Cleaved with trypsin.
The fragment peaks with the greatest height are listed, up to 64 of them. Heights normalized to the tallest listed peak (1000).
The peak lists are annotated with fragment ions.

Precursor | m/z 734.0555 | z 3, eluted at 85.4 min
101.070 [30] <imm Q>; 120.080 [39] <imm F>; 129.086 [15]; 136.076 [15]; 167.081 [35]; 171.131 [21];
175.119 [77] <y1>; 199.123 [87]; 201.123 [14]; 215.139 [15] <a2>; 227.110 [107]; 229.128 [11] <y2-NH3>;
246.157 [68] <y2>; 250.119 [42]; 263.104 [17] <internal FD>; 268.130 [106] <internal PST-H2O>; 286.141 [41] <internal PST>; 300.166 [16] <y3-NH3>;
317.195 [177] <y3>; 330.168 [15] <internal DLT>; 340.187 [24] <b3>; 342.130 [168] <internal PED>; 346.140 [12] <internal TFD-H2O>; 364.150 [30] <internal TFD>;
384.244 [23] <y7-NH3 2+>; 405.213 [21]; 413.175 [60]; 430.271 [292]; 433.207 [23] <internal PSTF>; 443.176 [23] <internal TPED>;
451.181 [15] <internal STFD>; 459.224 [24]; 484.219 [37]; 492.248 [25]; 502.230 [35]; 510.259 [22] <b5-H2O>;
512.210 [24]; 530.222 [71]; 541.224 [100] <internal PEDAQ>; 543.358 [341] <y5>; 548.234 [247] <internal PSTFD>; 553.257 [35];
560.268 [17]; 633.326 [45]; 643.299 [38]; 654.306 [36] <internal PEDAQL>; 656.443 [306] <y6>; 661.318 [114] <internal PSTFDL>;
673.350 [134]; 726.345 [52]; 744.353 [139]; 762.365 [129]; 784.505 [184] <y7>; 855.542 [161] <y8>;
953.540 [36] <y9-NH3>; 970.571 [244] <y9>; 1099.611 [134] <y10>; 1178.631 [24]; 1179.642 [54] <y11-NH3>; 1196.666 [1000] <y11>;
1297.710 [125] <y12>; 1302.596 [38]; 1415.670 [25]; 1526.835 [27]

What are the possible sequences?
[+42.0106]-SLPSTFDLTPEDAQLLLAAR, probability 99%

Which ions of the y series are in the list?
y1, y2, y3, y5, y6, y7, y8, y9, y10, y11 and y12.

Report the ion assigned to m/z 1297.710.
m/z 1297.710: y12, the last 12 residues (TPEDAQLLLAAR), charge 1+.